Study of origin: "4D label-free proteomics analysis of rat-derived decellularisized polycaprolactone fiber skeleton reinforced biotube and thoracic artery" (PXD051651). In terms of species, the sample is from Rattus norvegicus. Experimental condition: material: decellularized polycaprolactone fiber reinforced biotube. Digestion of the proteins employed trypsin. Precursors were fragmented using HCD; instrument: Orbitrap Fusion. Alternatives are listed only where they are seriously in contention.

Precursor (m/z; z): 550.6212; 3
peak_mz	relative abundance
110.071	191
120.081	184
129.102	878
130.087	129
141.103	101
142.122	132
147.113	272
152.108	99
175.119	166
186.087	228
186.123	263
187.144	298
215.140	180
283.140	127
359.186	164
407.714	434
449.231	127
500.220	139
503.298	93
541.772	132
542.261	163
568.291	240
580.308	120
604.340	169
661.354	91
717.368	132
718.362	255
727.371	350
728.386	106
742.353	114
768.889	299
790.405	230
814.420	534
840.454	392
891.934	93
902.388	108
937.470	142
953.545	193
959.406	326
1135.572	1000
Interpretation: LTDGKPTFGETNTLR, 0.99
Mods: none; Chemical formula: C71H116N20O25; Share of listed intensity explained: 37%; Order not shown by the fragments: D3-K5, P6-T7, G9-E10, N12-L14
Assigned peaks:
120.081  immonium F
175.119  y1
186.123  y3-H2O++
187.144  a2
215.140  b2
503.298  y4
568.291  y10++
604.340  y5
718.362  y13++
768.889  y14++
790.405  y7
937.470  y8
1135.572  y10